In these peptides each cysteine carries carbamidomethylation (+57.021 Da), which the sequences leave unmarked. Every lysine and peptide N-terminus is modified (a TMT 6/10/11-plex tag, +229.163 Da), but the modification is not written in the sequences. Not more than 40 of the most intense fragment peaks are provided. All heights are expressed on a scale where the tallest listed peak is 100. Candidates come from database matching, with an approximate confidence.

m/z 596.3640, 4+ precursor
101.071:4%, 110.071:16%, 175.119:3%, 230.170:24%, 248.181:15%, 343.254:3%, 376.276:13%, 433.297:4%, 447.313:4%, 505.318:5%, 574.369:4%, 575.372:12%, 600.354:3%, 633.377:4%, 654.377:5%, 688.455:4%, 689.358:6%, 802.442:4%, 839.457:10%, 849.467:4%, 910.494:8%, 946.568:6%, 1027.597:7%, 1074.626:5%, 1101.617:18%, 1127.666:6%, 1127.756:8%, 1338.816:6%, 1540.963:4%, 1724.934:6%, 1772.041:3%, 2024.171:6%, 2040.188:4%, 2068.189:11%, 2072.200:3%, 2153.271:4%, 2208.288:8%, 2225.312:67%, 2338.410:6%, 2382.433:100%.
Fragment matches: imm(Q) = 101.071, tag ion = 230.170, b1 = 343.254, y1 = 376.276, y2 = 505.318, b3 = 600.354, y3 = 633.377, y7 = 1027.597, b7-NH3 = 1338.816, y9 = 1540.963, y13 = 2040.188, p = 2382.433
Putative IDs:
1. IQELEKRPPTVQEK, fairly high, 90%
PTMs: only the fixed ones | Formula: C98[13C]12H187N24[15N]3O30 | Calculated mass: 2381.4251 Da | Error: +0.8 ppm | Share of listed intensity explained: 41% | Cleavages seen: 7 of 13 | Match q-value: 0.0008 | From protein: Envoplakin (EVPL, Q92817) | Taxon: Homo sapiens | Residues the ladder does not order: Q2-E3, L4-E5, K6-R7, P8-V11

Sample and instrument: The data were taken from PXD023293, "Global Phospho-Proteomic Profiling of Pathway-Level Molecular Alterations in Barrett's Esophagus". The sample was sourced from Homo sapiens. Experimental condition: material: esophageal biopsy; multiplexed: Barrett's esophagus, paired adjacent normal and non-Barrett's control biopsies. Enzyme: trypsin. Tandem mass spectra were obtained on Q Exactive HF-X. The software merged each recognised isotope cluster into one peak at charge 1.